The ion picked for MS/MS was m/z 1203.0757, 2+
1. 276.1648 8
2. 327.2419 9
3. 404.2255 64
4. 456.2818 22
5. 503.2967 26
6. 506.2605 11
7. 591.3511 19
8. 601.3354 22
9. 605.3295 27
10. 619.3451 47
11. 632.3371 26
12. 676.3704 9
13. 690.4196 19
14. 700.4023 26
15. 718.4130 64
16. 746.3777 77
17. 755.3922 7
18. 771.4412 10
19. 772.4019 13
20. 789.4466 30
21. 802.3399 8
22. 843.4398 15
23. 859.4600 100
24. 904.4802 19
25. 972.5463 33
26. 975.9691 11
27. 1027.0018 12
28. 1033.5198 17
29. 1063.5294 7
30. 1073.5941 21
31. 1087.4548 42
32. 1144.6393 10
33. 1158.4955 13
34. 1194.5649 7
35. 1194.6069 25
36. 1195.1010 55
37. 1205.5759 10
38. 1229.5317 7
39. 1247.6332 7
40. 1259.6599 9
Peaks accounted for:
1087.4548 → y10
1158.4955 → y11 +A
1229.5317 → y12 +A
772.4019 → b7
843.4398 → b8 +A
1063.5294 → b10 +GY
1247.6332 → b12 +LA
1194.5649 → precursor-NH3(2+)
Rank 1: VVNIC[+57.0215]SVAGYLAAPGM[+15.9949]ASYC[+57.0215]ASK
How sure: strong, 90%
Precursor mass error: +6.0 ppm; Share of listed intensity explained: 12%; From protein: Uncharacterized protein (XAT740_LOCUS34449, A0A815LFY0); Neutral mass: 2404.137 Da

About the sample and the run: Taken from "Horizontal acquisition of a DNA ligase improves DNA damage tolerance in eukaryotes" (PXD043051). The specimen is from Adineta vaga. Experimental condition: material: whole animal soluble protein extract. Protease used: trypsin. The instrument used was timsTOF Pro.